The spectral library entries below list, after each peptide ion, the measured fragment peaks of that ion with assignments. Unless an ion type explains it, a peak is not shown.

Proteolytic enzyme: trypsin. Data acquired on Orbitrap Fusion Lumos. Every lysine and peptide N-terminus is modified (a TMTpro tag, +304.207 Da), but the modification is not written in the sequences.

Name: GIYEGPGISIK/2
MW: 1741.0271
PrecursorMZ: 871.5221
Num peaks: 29
305.214 15 whole tag
362.235 48 b1
447.323 30 a2
451.319 100 y1
475.319 68 b2
564.403 30 y2
610.388 13 a3
638.381 48 b3
651.434 92 y3
739.427 18 a4
767.423 86 b4
821.535 8 y5
824.445 56 b5
862.514 22 parent-H2O++
918.591 61 y6
957.603 3 y7-H2O
975.613 87 y7
978.518 33 b7
1063.608 23 a8
1086.645 9 y8-H2O
1091.602 44 b8
1104.658 25 y8
1160.621 13 b9-H2O
1178.633 27 b9
1263.724 4 a10
1267.717 32 y9
1273.706 13 b10-H2O
1291.713 17 b10
1380.807 6 y10
Reliability: 99%